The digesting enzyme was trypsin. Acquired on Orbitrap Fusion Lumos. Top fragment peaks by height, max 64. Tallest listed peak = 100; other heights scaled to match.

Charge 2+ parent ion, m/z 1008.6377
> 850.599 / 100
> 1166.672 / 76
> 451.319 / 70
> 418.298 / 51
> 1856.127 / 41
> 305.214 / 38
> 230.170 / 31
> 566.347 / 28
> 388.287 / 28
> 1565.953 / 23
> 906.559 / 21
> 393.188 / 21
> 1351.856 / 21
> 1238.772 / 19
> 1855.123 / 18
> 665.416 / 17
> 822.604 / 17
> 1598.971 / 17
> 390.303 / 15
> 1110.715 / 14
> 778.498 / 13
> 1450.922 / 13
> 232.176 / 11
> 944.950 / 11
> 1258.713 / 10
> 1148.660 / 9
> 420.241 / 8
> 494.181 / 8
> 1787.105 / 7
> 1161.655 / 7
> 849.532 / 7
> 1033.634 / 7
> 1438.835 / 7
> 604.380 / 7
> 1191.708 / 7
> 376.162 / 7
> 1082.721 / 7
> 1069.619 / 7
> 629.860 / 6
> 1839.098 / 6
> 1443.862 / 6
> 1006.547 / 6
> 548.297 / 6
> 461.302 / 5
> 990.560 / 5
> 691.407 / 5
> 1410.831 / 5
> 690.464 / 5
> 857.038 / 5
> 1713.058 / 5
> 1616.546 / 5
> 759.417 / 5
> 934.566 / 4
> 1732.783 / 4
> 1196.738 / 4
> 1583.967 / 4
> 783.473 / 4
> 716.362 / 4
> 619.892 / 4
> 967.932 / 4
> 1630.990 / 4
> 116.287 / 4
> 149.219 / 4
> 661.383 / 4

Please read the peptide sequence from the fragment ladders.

Precursor (2+) at m/z 1008.6377: neutral mass 2015.261 Da.

y series (read from the C-terminus; start 19.018, water plus a proton):
y1 451.319: +432.301 = K(+304.21)
y2 566.347: +115.028 = D
y3 665.416: +99.069 = V
y4 778.498: +113.082 = L/I
y5 849.532: +71.034 = A
y6 906.559: +57.027 = G
y7 1069.619: +163.060 = Y
y8 1166.672: +97.053 = P
y9 1598.971: +432.299 = K(+304.21)
The whole peptide (MH+) lies 417.30 above the last y ion, matching L/I with the terminal +304.21

From the N-terminus, the b series, with one proton (1.007) as its origin:
b1 418.298: +417.291 = L/I with the terminal +304.21
b2 850.599: +432.301 = K(+304.21)
b4 1110.715: +260.116 = a gap (could be L/I + M(+15.99), or P + Y, in either order)
b(n) 1238.772: +128.057 = a gap (could be Q, or A + G, in either order)
b(n) 1351.856: +113.084 = L/I
b(n) 1450.922: +99.066 = V
b(n) 1565.953: +115.031 = D
From the last b ion up to MH+ less water: 432.30 = K(+304.21)

It matches [TMTpro]-LK[TMTpro]PYGALVDK[TMTpro], which is 2015.260 Da by calculation. Note that the steps do not separate L from I.

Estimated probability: 99%
Fragment ions: 305.214 is cleaved tag, 390.303 is a1, 418.298 is b1, 451.319 is y1, 566.347 is y2, 619.892 is b6++, 665.416 is y3, 778.498 is y4, 783.473 is b9++, 822.604 is a2, 849.532 is y5, 850.599 is b2, 906.559 is y6, 1069.619 is y7, 1082.721 is a4, 1110.715 is b4, 1148.660 is y8-H2O, 1166.672 is y8, 1238.772 is b6, 1351.856 is b7, 1450.922 is b8, 1565.953 is b9, 1598.971 is y9